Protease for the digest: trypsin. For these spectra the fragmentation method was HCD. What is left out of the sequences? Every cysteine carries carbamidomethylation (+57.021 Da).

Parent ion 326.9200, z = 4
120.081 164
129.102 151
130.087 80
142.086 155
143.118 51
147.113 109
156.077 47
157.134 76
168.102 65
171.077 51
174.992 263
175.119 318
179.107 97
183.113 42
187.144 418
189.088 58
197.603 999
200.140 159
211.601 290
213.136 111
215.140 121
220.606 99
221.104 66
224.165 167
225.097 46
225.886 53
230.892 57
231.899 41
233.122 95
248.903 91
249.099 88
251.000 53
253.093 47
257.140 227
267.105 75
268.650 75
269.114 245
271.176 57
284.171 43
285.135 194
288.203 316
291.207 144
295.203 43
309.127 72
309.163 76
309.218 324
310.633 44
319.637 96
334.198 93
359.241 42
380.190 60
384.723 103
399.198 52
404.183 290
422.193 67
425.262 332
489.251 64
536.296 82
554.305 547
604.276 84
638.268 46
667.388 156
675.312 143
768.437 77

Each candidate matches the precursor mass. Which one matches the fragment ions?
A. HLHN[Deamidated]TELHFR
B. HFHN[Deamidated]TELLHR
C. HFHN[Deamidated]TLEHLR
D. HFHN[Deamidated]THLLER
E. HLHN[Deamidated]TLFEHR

Option C. Matching the b and y ions to the spectrum gives 2 for A, 13 for B, 15 for C, 11 for D and 2 for E.

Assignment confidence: probable, 85%
Peaks accounted for: [(175.119, "y1"), (288.203, "y2"), (425.262, "y3"), (213.136, "y3^2"), (554.305, "y4"), (667.388, "y5"), (334.198, "y5^2"), (768.437, "y6"), (384.723, "y6^2"), (285.135, "b2"), (422.193, "b3"), (211.601, "b3^2"), (269.114, "b4^2"), (638.268, "b5"), (319.637, "b5^2"), (271.176, "y2-NH3"), (536.296, "y4-H2O"), (268.650, "y4-H2O^2"), (404.183, "b3-H2O"), (310.633, "b5-H2O^2"), (257.140, "a2"), (187.144, "int(TL-CO)"), (215.140, "int(TL)"), (225.097, "int(HN[Deamidated]-CO)"), (253.093, "int(HN[Deamidated])"), (120.081, "Imm-F")]